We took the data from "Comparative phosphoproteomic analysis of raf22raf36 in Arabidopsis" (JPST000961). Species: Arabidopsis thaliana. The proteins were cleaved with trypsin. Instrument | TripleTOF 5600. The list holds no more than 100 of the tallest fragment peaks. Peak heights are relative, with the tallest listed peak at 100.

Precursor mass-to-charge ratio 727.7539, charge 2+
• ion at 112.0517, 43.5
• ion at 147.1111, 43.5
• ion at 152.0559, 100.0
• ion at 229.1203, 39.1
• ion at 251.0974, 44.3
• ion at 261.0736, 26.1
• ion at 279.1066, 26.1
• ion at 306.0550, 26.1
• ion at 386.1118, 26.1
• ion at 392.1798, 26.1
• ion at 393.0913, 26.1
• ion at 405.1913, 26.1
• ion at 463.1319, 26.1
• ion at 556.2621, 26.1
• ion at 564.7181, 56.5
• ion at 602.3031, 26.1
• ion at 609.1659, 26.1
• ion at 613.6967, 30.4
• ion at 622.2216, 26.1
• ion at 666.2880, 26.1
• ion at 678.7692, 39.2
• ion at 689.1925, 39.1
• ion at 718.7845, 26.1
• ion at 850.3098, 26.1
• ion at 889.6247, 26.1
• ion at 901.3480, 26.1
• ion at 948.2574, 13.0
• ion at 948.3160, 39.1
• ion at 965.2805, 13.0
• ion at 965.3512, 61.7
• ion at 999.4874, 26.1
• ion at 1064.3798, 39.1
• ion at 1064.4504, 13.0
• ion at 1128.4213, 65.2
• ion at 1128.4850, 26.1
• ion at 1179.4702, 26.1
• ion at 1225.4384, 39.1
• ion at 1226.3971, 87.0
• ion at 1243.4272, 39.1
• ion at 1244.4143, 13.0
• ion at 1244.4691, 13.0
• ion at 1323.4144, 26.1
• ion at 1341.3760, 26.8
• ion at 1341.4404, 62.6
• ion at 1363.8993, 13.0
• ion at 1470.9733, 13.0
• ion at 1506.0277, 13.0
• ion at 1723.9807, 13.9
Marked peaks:
m/z 147.1111: y1
m/z 405.1913: y3
m/z 666.2880: y5
m/z 948.3160: y7
m/z 1226.3971: y9
m/z 613.6967: y9++
m/z 1341.4404: y10
m/z 229.1203: b2
m/z 392.1798: b3
m/z 850.3098: y7-H3PO4
m/z 965.3512: y8-H3PO4
m/z 1128.4213: y9-H3PO4
m/z 564.7181: y9-H3PO4++
m/z 1243.4272: y10-H3PO4
m/z 1323.4144: y10-H2O
m/z 622.2216: y10-H3PO4++
m/z 678.7692: precursor-H3PO4++
Best candidate: IDYDS(+79.97)DM(+15.99)NEEK, 0.99
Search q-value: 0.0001